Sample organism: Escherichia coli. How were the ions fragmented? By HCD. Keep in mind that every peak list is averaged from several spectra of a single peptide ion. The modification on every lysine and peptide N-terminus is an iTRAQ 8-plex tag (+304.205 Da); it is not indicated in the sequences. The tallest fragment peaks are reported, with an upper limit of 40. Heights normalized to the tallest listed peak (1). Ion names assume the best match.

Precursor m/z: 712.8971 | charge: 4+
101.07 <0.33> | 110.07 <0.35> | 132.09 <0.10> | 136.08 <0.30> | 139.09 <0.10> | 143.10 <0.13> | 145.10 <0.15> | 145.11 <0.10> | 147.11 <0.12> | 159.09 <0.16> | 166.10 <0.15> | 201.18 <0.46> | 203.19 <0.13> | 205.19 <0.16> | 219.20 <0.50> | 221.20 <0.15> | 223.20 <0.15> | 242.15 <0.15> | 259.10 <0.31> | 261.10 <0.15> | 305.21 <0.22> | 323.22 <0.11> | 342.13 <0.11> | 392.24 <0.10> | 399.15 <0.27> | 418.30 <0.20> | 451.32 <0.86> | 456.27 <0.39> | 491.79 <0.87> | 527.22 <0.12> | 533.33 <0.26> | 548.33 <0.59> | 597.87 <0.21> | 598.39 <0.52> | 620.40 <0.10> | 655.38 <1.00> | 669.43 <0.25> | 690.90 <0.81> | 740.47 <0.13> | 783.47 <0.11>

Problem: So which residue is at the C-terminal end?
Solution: K, that is, lysine.

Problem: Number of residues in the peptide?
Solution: Its length is 21 residues.

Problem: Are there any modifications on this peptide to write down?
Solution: No, nothing to report.

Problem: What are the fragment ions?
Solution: 451.32 [y1 +K] | 598.39 [y2 +F] | 669.43 [y3 +A] | 740.47 [y4 +A] | 418.30 [b1 +L] | 533.33 [b2 +D] | 783.47 [b4 +LH] | 392.24 [b4++] | 456.27 [b5++ +Q] | 491.79 [b6++ +A] | 548.33 [b7++ +I] | 597.87 [b8++ +V] | 655.38 [b9++ +D] | 690.90 [b10++ +A] | 242.15 [internal IQ] | 101.07 [imm(Q)] | 110.07 [imm(H)] | 305.21 [whole tag]

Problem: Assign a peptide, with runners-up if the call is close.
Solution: LDLHQAIVDAIIQSDGDAAFK 99%

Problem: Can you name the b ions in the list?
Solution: b1, b2, b4, b5, b6, b7, b8, b9 and b10.